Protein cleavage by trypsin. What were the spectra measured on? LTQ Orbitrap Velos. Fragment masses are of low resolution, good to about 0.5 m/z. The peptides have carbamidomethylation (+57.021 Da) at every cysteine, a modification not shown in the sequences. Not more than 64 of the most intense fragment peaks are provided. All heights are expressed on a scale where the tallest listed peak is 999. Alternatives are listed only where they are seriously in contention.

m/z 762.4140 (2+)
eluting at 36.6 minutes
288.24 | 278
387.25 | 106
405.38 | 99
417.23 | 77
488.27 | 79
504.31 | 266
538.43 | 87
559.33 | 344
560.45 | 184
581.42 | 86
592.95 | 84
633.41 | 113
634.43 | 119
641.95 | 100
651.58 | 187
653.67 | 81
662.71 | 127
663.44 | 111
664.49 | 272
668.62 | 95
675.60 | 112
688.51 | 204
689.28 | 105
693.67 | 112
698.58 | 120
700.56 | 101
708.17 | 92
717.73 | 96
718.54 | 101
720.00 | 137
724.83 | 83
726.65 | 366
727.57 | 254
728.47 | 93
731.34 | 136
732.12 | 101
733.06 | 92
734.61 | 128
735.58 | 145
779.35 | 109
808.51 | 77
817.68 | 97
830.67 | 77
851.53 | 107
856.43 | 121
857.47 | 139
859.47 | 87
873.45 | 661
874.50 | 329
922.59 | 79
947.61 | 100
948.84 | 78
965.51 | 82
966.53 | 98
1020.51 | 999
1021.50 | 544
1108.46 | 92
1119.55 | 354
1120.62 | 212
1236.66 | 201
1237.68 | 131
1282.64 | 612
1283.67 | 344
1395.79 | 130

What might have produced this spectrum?
#1 KIYVFQGEAAEIR (confidence 99%)

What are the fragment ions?
m/z 288.24: y2
m/z 387.25: b3-H2O
m/z 405.38: b3
m/z 417.23: y3
m/z 488.27: y4
m/z 504.31: b4
m/z 559.33: y5
m/z 633.41: b5-H2O
m/z 634.43: b5-NH3
m/z 641.95: y11^2
m/z 688.51: y6
m/z 698.58: y12^2
m/z 779.35: b6
m/z 808.51: a7
m/z 856.43: y8-NH3
m/z 873.45: y8
m/z 874.50: y8 isotope
m/z 947.61: b8-H2O
m/z 965.51: b8
m/z 1020.51: y9
m/z 1021.50: y9 isotope
m/z 1119.55: y10
m/z 1120.62: y10 isotope
m/z 1236.66: b11
m/z 1237.68: b11 isotope
m/z 1282.64: y11
m/z 1283.67: y11 isotope
m/z 1395.79: y12

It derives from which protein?
Chondroitin sulfate proteoglycan 4 (CSPG4, Q6UVK1), residues 1246 to 1258.